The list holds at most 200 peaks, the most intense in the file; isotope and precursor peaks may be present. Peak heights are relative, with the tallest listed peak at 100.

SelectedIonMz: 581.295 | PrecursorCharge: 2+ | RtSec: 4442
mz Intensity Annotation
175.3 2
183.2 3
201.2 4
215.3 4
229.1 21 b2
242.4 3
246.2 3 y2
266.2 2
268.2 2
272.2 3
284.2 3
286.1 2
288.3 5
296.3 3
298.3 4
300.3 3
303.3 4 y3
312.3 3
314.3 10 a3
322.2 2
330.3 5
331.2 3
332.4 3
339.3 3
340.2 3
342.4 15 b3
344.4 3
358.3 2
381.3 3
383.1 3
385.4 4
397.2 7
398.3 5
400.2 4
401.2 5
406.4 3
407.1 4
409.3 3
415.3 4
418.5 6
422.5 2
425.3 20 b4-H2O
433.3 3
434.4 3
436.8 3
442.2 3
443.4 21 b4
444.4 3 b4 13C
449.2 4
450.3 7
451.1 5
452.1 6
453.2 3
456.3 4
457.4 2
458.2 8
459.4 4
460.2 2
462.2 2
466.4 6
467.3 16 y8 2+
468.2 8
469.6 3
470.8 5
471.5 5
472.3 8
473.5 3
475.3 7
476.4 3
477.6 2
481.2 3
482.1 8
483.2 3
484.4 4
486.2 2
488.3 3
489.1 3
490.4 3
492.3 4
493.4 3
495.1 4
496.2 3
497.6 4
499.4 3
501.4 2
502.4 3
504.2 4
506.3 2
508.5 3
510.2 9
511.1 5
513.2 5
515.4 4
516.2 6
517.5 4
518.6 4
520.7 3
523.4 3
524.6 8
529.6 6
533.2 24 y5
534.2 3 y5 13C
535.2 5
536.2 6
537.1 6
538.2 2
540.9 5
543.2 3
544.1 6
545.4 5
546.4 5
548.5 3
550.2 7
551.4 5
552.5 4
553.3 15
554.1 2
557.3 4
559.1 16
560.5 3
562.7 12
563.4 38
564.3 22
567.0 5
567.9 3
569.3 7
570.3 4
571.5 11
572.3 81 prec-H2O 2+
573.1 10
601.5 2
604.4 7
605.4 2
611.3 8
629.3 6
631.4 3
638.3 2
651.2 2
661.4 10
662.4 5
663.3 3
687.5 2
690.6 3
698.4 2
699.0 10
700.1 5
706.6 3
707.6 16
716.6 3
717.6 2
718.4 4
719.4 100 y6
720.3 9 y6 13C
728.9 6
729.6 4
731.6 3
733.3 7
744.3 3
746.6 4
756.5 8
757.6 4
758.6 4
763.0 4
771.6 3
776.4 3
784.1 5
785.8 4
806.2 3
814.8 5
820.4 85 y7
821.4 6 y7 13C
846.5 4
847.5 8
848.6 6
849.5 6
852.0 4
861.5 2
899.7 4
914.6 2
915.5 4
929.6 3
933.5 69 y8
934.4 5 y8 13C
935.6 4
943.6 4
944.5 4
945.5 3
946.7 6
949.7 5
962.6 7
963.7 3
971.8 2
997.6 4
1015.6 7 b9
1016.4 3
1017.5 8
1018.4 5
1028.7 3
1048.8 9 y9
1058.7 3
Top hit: LDLTWDDGVK
Certainty: 0.99
Mods: none | Elemental formula: C52H80N12O18 | Intensity explained: 38% | Backbone bonds with an ion: 8 of 9 | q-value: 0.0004 | From protein: Gamma-butyrobetaine hydroxylase-like N-terminal domain-containing protein (MXAN_2060, Q1DAN4) | Residues the ladder does not order: none

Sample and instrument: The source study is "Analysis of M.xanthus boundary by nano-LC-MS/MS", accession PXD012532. Species: Myxococcus xanthus DK 1622. The protease used was trypsin. Recorded with CID fragmentation (instrument: LTQ Orbitrap Velos). Low-resolution MS/MS; allow 0.5 m/z on fragment masses.